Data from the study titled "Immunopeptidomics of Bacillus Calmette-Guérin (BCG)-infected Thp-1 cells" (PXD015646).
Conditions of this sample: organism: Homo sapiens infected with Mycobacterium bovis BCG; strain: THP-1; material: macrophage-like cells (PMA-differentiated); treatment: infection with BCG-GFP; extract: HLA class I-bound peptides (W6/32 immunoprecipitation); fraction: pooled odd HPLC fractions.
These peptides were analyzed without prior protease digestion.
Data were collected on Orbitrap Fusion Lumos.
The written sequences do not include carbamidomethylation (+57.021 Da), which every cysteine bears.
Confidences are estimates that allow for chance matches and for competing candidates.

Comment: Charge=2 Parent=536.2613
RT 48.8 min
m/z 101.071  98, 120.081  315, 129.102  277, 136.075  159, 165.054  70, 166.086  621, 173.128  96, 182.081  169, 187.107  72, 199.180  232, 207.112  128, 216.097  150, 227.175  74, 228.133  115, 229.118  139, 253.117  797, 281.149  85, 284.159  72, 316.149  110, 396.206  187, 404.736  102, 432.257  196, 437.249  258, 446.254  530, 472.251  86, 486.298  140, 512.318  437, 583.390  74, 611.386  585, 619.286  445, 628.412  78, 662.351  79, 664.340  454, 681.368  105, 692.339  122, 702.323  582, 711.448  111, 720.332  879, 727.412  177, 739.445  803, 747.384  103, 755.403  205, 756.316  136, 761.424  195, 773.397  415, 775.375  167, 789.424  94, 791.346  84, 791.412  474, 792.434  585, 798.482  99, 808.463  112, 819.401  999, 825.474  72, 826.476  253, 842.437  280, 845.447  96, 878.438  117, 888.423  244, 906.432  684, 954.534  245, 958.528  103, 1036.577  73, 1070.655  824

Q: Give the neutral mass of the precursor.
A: 1070.508 Da, the result of (m/z minus 1.00728) times 2.

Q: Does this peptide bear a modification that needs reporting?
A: Yes, the peptide has oxidation on M5.

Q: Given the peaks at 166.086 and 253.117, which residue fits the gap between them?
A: The gap equals 87.031 and corresponds to serine (S), which has a residue mass of 87.032.

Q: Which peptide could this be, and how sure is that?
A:
1. TDRVM(ox)TVSF (confident)

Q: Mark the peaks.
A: 120.081 (imm(F)), 166.086 (y1), 253.117 (y2), 472.251 (b4), 619.286 (b5), 692.339 (a6), 702.323 (b6-H2O), 720.332 (b6), 755.403 (b7-CH4SO), 819.401 (b7), 842.437 (b8-CH4SO), 878.438 (a8), 888.423 (b8-H2O), 906.432 (b8)

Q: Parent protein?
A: Histone deacetylase 1 (HDAC1, Q13547, Homo sapiens), residues 190 to 198 (not unique: other genes encoding it, 2).

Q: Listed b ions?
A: b4, b5, b6, b7 and b8.

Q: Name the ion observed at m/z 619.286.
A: At m/z 619.286 the ion is b5, which denotes the first 5 residues (TDRVM), charge 1+.

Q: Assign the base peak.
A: The peak at m/z 819.401 comes from b7, that is, the first 7 residues (TDRVMTV), charge 1+.